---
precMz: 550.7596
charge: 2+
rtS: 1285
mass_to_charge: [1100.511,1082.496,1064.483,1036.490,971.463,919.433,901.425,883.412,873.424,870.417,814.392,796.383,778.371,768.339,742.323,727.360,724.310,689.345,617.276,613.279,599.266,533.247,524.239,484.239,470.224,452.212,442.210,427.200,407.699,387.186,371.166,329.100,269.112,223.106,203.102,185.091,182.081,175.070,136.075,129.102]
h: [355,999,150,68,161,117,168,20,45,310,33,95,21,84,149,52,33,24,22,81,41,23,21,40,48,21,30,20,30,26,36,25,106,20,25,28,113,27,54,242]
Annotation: y1 +Y (182.08), y2 +S (269.11), y4 +KS (484.24), y5 +E (613.28), y6 +E (742.32), y7 +K (870.42), y8 +T (971.46), b5 (617.28), b8 +KSS (919.43), y6-H2O (724.31), y7-NH3++ (427.20), b4-H2O (470.22), b5-H2O (599.27), b6-H2O (727.36), b7-H2O (814.39), b7-H2O++ (407.70), b8-H2O (901.43), a2 (203.10), precursor (1100.51), internal SS (175.07), internal KEE (387.19), imm. Y (136.08)
Suggested sequence: ETKEEKSSY (99%)
Molecular formula: C46H73N11O20 | Calculated monoisotopic mass: 1099.5033 Da | Mass error: +1.2 ppm | Bond coverage: 7 of 8 | Protein match: Ras-responsive element-binding protein 1 (RREB1, Q92766) | Location: 58-66 | Measured neutral mass: 1099.505 Da

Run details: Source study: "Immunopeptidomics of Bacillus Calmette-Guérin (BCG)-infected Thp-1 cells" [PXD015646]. The sample: organism: Homo sapiens infected with Mycobacterium bovis BCG; strain: THP-1; material: macrophage-like cells (PMA-differentiated); treatment: infection with BCG-GFP; extract: HLA class I-bound peptides (W6/32 immunoprecipitation); fraction: pooled odd HPLC fractions. No protease was added before measurement. Measured on Orbitrap Fusion Lumos.